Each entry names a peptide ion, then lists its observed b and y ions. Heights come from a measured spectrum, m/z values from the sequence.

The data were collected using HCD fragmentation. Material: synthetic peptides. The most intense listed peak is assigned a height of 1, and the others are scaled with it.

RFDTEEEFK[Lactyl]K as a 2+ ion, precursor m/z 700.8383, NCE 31
<peaks>
m_z=147.113 | i=0.99 | ion=y1+
m_z=304.177 | i=0.10 | ion=b2+
m_z=325.151 | i=0.07 | ion=b5++
m_z=347.229 | i=1.00 | ion=y2+
m_z=389.672 | i=0.03 | ion=b6++
m_z=419.204 | i=0.41 | ion=b3+
m_z=454.193 | i=0.05 | ion=b7++
m_z=494.297 | i=0.31 | ion=y3+
m_z=520.251 | i=0.02 | ion=b4+
m_z=527.727 | i=0.01 | ion=b8++
m_z=623.340 | i=0.08 | ion=y4+
m_z=627.786 | i=0.03 | ion=b9++
m_z=649.294 | i=0.13 | ion=b5+
m_z=752.383 | i=0.06 | ion=y5+
m_z=778.337 | i=0.25 | ion=b6+
m_z=881.425 | i=0.02 | ion=y6+
m_z=907.379 | i=0.78 | ion=b7+
m_z=982.473 | i=0.13 | ion=y7+
m_z=1054.448 | i=0.85 | ion=b8+
m_z=1097.500 | i=0.04 | ion=y8+
m_z=1244.568 | i=0.07 | ion=y9+
m_z=1254.564 | i=0.48 | ion=b9+
</peaks>

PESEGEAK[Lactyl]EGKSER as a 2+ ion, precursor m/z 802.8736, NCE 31
<peaks>
m_z=175.119 | i=0.19 | ion=y1+
m_z=227.103 | i=0.04 | ion=b2+
m_z=304.162 | i=0.01 | ion=y2+
m_z=314.135 | i=1.00 | ion=b3+
m_z=391.194 | i=0.01 | ion=y3+
m_z=443.177 | i=0.31 | ion=b4+
m_z=500.199 | i=0.15 | ion=b5+
m_z=515.222 | i=0.02 | ion=b9++
m_z=629.241 | i=0.09 | ion=b6+
m_z=646.310 | i=0.01 | ion=y11++
m_z=700.278 | i=0.02 | ion=b7+
m_z=705.353 | i=0.01 | ion=y6+
m_z=754.347 | i=0.02 | ion=y13++
m_z=900.395 | i=0.07 | ion=b8+
m_z=905.469 | i=0.01 | ion=y7+
m_z=976.506 | i=0.45 | ion=y8+
m_z=1105.548 | i=0.09 | ion=y9+
m_z=1162.570 | i=0.55 | ion=y10+
m_z=1291.612 | i=0.14 | ion=y11+
</peaks>

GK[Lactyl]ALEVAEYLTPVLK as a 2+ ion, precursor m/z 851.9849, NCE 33
<peaks>
m_z=147.113 | i=0.11 | ion=y1+
m_z=258.145 | i=0.71 | ion=b2+
m_z=260.197 | i=0.22 | ion=y2+
m_z=329.182 | i=0.92 | ion=b3+
m_z=359.265 | i=0.03 | ion=y3+
m_z=442.266 | i=0.07 | ion=b4+
m_z=456.318 | i=1.00 | ion=y4+
m_z=557.366 | i=0.31 | ion=y5+
m_z=571.309 | i=0.08 | ion=b5+
m_z=670.377 | i=0.05 | ion=b6+
m_z=670.450 | i=0.11 | ion=y6+
m_z=833.513 | i=0.19 | ion=y7+
m_z=962.556 | i=0.22 | ion=y8+
m_z=1033.593 | i=0.53 | ion=y9+
m_z=1132.661 | i=0.37 | ion=y10+
m_z=1261.704 | i=0.32 | ion=y11+
m_z=1374.788 | i=0.23 | ion=y12+
m_z=1445.825 | i=0.17 | ion=y13+
</peaks>

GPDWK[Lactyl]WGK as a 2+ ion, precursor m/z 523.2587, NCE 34
<peaks>
m_z=147.113 | i=1.00 | ion=y1+
m_z=155.081 | i=0.60 | ion=b2+
m_z=204.134 | i=0.65 | ion=y2+
m_z=270.108 | i=0.72 | ion=b3+
m_z=390.214 | i=0.99 | ion=y3+
m_z=494.748 | i=0.49 | ion=y7++
m_z=590.330 | i=0.73 | ion=y4+
m_z=776.409 | i=0.39 | ion=y5+
m_z=891.436 | i=0.74 | ion=y6+
</peaks>

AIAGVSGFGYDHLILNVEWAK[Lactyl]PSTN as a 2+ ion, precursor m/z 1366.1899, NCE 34
<peaks>
m_z=133.061 | i=0.15 | ion=y1+
m_z=185.128 | i=0.05 | ion=b2+
m_z=234.108 | i=0.32 | ion=y2+
m_z=313.187 | i=0.05 | ion=b4+
m_z=321.140 | i=0.11 | ion=y3+
m_z=418.193 | i=1.00 | ion=y4+
m_z=499.287 | i=0.06 | ion=b6+
m_z=618.309 | i=0.17 | ion=y5+
m_z=1175.548 | i=0.09 | ion=b12+
m_z=1217.580 | i=0.04 | ion=y10+
m_z=1288.632 | i=0.10 | ion=b13+
m_z=1401.716 | i=0.11 | ion=b14+
m_z=1514.800 | i=0.05 | ion=b15+
</peaks>

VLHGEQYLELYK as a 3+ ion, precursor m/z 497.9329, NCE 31
<peaks>
m_z=147.113 | i=0.66 | ion=y1+
m_z=213.160 | i=0.04 | ion=b2+
m_z=268.645 | i=0.03 | ion=b5++
m_z=310.176 | i=0.91 | ion=y2+
m_z=332.674 | i=0.07 | ion=b6++
m_z=350.219 | i=0.24 | ion=b3+
m_z=407.240 | i=0.06 | ion=b4+
m_z=414.206 | i=0.05 | ion=b7++
m_z=414.729 | i=0.02 | ion=y6++
m_z=423.260 | i=0.44 | ion=y3+
m_z=536.283 | i=0.31 | ion=b5+
m_z=552.303 | i=1.00 | ion=y4+
m_z=640.320 | i=0.04 | ion=y10++
m_z=664.341 | i=0.66 | ion=b6+
m_z=665.387 | i=0.96 | ion=y5+
m_z=696.862 | i=0.01 | ion=y11++
m_z=827.405 | i=0.44 | ion=b7+
m_z=828.450 | i=0.49 | ion=y6+
m_z=940.489 | i=0.04 | ion=b8+
m_z=956.509 | i=0.01 | ion=y7+
m_z=1069.531 | i=0.01 | ion=b9+
m_z=1085.551 | i=0.01 | ion=y8+
m_z=1142.573 | i=0.02 | ion=y9+
m_z=1182.615 | i=0.01 | ion=b10+
</peaks>

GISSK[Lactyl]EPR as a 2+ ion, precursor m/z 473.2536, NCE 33
<peaks>
m_z=171.113 | i=0.01 | ion=b2+
m_z=175.119 | i=0.15 | ion=y1+
m_z=258.145 | i=0.10 | ion=b3+
m_z=272.172 | i=1.00 | ion=y2+
m_z=386.198 | i=0.01 | ion=b7++
m_z=401.214 | i=0.02 | ion=y3+
m_z=601.330 | i=0.01 | ion=y4+
m_z=688.362 | i=0.08 | ion=y5+
m_z=771.388 | i=0.03 | ion=b7+
</peaks>

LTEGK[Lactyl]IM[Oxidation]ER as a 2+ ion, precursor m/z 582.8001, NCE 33
<peaks>
m_z=175.119 | i=0.27 | ion=y1+
m_z=215.139 | i=0.89 | ion=b2+
m_z=304.162 | i=0.14 | ion=y2+
m_z=344.182 | i=0.02 | ion=b3+
m_z=382.702 | i=0.06 | ion=y5++
m_z=401.203 | i=0.01 | ion=b4+
m_z=411.213 | i=0.05 | ion=y6++
m_z=451.197 | i=0.43 | ion=y3+
m_z=526.258 | i=0.06 | ion=y8++
m_z=564.281 | i=0.58 | ion=y4+
m_z=601.319 | i=0.04 | ion=b5+
m_z=714.403 | i=0.02 | ion=b6+
m_z=764.397 | i=0.14 | ion=y5+
m_z=821.419 | i=1.00 | ion=y6+
m_z=950.461 | i=0.94 | ion=y7+
m_z=1051.509 | i=0.31 | ion=y8+
</peaks>

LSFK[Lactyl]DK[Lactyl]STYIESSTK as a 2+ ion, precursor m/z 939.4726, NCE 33
<peaks>
m_z=147.113 | i=0.29 | ion=y1+
m_z=201.123 | i=0.26 | ion=b2+
m_z=248.160 | i=0.19 | ion=y2+
m_z=335.193 | i=0.29 | ion=y3+
m_z=348.192 | i=0.32 | ion=b3+
m_z=422.225 | i=0.69 | ion=y4+
m_z=548.308 | i=0.08 | ion=b4+
m_z=551.267 | i=0.62 | ion=y5+
m_z=663.335 | i=0.15 | ion=b5+
m_z=664.343 | i=0.44 | ion=b10++
m_z=664.351 | i=0.44 | ion=y6+
m_z=765.880 | i=0.10 | ion=y12++
m_z=827.415 | i=0.39 | ion=y7+
m_z=839.415 | i=0.56 | ion=y13++
m_z=928.462 | i=0.36 | ion=y8+
m_z=1015.494 | i=0.83 | ion=y9+
m_z=1215.610 | i=0.52 | ion=y10+
m_z=1330.637 | i=1.00 | ion=y11+
m_z=1530.753 | i=0.20 | ion=y12+
</peaks>

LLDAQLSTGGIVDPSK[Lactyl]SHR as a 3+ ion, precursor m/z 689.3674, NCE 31
<peaks>
m_z=175.119 | i=1.00 | ion=y1+
m_z=227.175 | i=0.23 | ion=b2+
m_z=342.202 | i=0.20 | ion=b3+
m_z=392.209 | i=0.37 | ion=y6++
m_z=399.210 | i=0.10 | ion=y3+
m_z=449.723 | i=0.06 | ion=y7++
m_z=499.257 | i=0.11 | ion=y8++
m_z=541.298 | i=0.03 | ion=b5+
m_z=599.326 | i=0.04 | ion=y4+
m_z=612.820 | i=0.03 | ion=y11++
m_z=654.382 | i=0.07 | ion=b6+
m_z=663.344 | i=0.03 | ion=y12++
m_z=706.860 | i=0.03 | ion=y13++
m_z=763.402 | i=0.11 | ion=y14++
m_z=783.411 | i=0.66 | ion=y6+
m_z=898.438 | i=0.20 | ion=y7+
m_z=920.463 | i=0.11 | ion=y17++
m_z=956.505 | i=0.04 | ion=b10+
m_z=977.005 | i=0.02 | ion=y18++
m_z=997.506 | i=0.14 | ion=y8+
m_z=1110.590 | i=0.02 | ion=y9+
m_z=1167.612 | i=0.05 | ion=y10+
m_z=1224.633 | i=0.06 | ion=y11+
m_z=1325.681 | i=0.04 | ion=y12+
m_z=1412.713 | i=0.03 | ion=y13+
m_z=1525.797 | i=0.01 | ion=y14+
</peaks>

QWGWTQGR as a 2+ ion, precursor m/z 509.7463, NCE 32
<peaks>
m_z=175.119 | i=0.15 | ion=y1+
m_z=232.140 | i=0.16 | ion=y2+
m_z=315.145 | i=0.08 | ion=b2+
m_z=324.167 | i=0.04 | ion=y5++
m_z=352.677 | i=0.01 | ion=y6++
m_z=360.199 | i=0.22 | ion=y3+
m_z=372.167 | i=0.03 | ion=b3+
m_z=445.717 | i=0.02 | ion=y7++
m_z=461.247 | i=0.81 | ion=y4+
m_z=647.326 | i=0.16 | ion=y5+
m_z=704.347 | i=1.00 | ion=y6+
m_z=844.374 | i=0.01 | ion=b7+
m_z=890.427 | i=0.10 | ion=y7+
</peaks>

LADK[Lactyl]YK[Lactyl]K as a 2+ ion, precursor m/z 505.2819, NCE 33
<peaks>
m_z=147.113 | i=0.22 | ion=y1+
m_z=185.128 | i=0.30 | ion=b2+
m_z=300.155 | i=0.04 | ion=b3+
m_z=347.229 | i=0.51 | ion=y2+
m_z=355.708 | i=0.04 | ion=y4++
m_z=413.221 | i=0.05 | ion=y5++
m_z=448.740 | i=0.06 | ion=y6++
m_z=500.271 | i=0.03 | ion=b4+
m_z=510.292 | i=0.45 | ion=y3+
m_z=663.335 | i=0.01 | ion=b5+
m_z=710.408 | i=0.37 | ion=y4+
m_z=825.435 | i=1.00 | ion=y5+
m_z=896.472 | i=0.91 | ion=y6+
</peaks>